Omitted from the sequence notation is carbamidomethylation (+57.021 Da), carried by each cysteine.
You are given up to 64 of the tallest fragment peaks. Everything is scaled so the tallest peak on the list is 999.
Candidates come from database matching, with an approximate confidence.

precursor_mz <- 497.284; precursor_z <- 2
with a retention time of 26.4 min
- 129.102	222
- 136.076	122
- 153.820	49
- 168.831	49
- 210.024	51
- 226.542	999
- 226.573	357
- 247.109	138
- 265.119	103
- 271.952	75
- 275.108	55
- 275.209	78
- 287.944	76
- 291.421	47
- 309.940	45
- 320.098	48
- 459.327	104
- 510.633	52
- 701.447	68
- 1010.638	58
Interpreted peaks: 129.102 = y1-H2O+, 136.076 = imm. Y, 265.119 = a2+, 275.209 = y2+, 459.327 = y4+, 701.447 = y6+
Rank 1: EYELAIKK
ID confidence: 90%
Modifications: none
Theoretical neutral mass: 992.5542 Da
Explained intensity: 25%
Bond coverage: 3 of 7
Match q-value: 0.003
Neutral mass: 992.553 Da

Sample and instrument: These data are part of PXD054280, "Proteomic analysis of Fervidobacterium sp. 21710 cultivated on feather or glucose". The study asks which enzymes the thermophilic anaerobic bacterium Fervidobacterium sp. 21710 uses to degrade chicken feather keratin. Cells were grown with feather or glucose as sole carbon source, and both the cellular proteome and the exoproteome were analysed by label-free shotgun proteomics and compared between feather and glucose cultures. The sample: organism: Fervidobacterium sp; strain: DSM 21710; genome: CP126500. Peptides were produced with trypsin as the protease. The data come from Orbitrap Exploris 480.